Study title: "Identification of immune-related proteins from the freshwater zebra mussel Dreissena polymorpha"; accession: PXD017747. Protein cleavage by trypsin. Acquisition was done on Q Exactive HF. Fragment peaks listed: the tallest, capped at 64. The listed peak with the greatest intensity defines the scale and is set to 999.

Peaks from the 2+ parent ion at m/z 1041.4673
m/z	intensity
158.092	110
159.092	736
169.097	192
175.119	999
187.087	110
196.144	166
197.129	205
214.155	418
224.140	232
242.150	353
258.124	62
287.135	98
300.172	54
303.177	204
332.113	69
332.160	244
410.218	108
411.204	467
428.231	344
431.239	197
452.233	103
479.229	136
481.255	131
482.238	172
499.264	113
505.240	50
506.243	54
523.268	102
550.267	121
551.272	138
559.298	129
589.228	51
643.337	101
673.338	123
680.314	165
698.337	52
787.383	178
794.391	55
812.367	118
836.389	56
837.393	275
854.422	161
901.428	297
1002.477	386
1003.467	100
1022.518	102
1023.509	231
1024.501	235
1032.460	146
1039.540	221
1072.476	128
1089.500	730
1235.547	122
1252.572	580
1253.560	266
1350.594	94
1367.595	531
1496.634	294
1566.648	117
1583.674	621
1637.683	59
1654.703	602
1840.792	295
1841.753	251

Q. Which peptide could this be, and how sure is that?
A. QLWASEDYSTNNNQQGAR
Probability correct: 99%

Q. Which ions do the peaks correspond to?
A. y1+ at 175.119 | Imm-W at 159.092 | y10+ at 1089.500 | y14+ at 1583.674 | y15+ at 1654.703 | y11+ at 1252.572 | y12+ at 1367.595 | b3-NH3+ at 411.204 | a2+ at 214.155 | y9+ at 1002.477 | b2+ at 242.150 | b3+ at 428.231 | y8+ at 901.428 | y16+ at 1840.792 | y13+ at 1496.634 | b2-H2O+ at 224.140 | y3+ at 303.177 | y4+ at 431.239 | y7+ at 787.383 | b4-NH3+ at 482.238 | precursor-H2O++ at 1032.460 | b4-H2O+ at 481.255 | y5+ at 559.298 | y10-NH3+ at 1072.476 | y6+ at 673.338 | y11-NH3+ at 1235.547 | b7-H2O+ at 812.367 | y14-NH3+ at 1566.648 | b4+ at 499.264 | y1-NH3+ at 158.092 | b3-H2O+ at 410.218 | internal-WA at 258.124 | y15-NH3+ at 1637.683 | internal-LW at 300.172

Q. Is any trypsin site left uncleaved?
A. There are none.